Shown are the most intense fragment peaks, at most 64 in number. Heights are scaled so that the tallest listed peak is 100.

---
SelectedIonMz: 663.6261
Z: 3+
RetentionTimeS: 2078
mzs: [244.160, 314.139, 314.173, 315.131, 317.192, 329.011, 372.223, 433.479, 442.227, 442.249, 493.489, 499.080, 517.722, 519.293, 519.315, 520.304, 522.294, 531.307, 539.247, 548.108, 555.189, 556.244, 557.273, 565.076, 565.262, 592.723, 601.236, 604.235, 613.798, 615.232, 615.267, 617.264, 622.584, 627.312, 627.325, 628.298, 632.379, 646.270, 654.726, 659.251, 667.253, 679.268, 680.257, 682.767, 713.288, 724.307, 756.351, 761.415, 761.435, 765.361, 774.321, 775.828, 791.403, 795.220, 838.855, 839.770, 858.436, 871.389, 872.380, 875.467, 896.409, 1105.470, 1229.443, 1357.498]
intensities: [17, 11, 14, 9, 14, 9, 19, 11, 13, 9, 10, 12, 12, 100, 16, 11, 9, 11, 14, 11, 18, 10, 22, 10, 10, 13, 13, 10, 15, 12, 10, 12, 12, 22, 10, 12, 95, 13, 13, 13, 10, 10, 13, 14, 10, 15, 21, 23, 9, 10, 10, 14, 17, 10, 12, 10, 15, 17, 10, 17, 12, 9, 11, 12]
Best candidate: AEIQNAEDY(ph)NEIFQPK
Assignment confidence: very high, 99%
PTMs: phosphorylation on Y9
Molecular formula: C84H126N21O33P
Calculated monoisotopic mass: 1987.8565 Da
Error: +0.0 ppm
Explained intensity: 42%
Bond coverage: 10 of 15
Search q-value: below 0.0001
Organism: Homo sapiens
Order not fixed by the main ion series: A1-I3, N5-A6, Q14-K16
What each peak is:
| m/z | ion |
|---|---|
| 314.173 | b3 |
| 315.131 | internal-NAE |
| 372.223 | y3 |
| 442.227 | b4 |
| 519.293 | y4 |
| 539.247 | b5-NH3 |
| 617.264 | y9²⁺ |
| 627.312 | b6 |
| 632.379 | y5 |
| 756.351 | b7 |
| 761.415 | y6 |
| 774.321 | y12²⁺ |
| 858.436 | y7-NH3 |
| 871.389 | b8 |
| 875.467 | y7 |
| 1357.498 | b11 |

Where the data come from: Sample organism: Homo sapiens. Sample conditions: strain: HEK293T; material: cell lysate; extract: TiO2 phosphopeptide enrichment. Protease for the digest: trypsin.